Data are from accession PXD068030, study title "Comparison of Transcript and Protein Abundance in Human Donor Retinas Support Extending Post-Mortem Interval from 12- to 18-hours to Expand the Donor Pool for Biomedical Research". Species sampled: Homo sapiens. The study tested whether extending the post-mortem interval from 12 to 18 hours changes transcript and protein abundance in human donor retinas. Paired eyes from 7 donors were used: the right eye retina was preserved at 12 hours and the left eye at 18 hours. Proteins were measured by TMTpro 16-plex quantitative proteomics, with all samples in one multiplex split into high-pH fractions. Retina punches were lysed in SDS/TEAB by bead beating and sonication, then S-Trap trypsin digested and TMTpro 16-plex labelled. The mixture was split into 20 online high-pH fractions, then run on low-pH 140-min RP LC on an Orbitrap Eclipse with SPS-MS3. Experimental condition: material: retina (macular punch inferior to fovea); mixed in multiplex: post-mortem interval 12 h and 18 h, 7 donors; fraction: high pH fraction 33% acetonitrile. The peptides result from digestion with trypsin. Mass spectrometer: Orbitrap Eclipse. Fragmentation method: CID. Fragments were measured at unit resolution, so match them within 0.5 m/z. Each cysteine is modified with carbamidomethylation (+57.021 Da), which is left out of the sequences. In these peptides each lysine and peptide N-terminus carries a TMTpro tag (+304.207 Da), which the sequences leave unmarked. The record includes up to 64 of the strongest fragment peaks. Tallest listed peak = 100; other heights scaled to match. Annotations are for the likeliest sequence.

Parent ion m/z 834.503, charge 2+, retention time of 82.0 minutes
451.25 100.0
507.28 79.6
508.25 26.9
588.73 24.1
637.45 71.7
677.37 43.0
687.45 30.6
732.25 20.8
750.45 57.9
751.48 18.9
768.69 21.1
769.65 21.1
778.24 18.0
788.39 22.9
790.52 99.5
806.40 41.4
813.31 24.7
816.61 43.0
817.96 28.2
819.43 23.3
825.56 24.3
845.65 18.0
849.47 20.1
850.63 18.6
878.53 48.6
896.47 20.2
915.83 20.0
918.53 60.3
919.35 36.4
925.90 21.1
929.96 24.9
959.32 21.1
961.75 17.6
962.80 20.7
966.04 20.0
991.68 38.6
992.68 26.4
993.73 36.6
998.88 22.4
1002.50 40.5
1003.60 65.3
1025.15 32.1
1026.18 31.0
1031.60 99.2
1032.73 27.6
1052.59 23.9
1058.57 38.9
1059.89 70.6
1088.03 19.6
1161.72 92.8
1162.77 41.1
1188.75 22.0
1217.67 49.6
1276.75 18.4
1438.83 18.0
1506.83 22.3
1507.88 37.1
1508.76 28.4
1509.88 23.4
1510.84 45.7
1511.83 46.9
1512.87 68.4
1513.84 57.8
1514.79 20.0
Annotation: {"y(1)": 451.25, "b(5)": 790.52, "b(7)": 1031.60, "y(7)": 1161.72, "b(2)": 507.28, "y(2)": 637.45, "b(6)": 918.53, "y(3)": 750.45, "b(8)": 1217.67, "y(4)": 878.53, "b(4)": 677.37, "y(7) iso1": 1162.77, "y(5)": 991.68, "b(6) iso1": 919.35, "b(7) iso1": 1032.73, "b(2) iso1": 508.25, "y(5) iso1": 992.68, "parent-H2O 2+": 825.56, "y(3) iso1": 751.48, "y(8)": 1276.75}
Rank 1: SDGLLQLWK - 0.99
Monoisotopic mass: 1666.9903 Da | Intensity explained: 45% | Bond coverage: 7 of 8 | Protein match: Pleckstrin homology-like domain family A member 1 (PHLDA1, Q8WV24) | Residues: 160-168 | Species: Homo sapiens | Neutral mass: 1666.991 Da | Residues the ladder does not order: G3-L4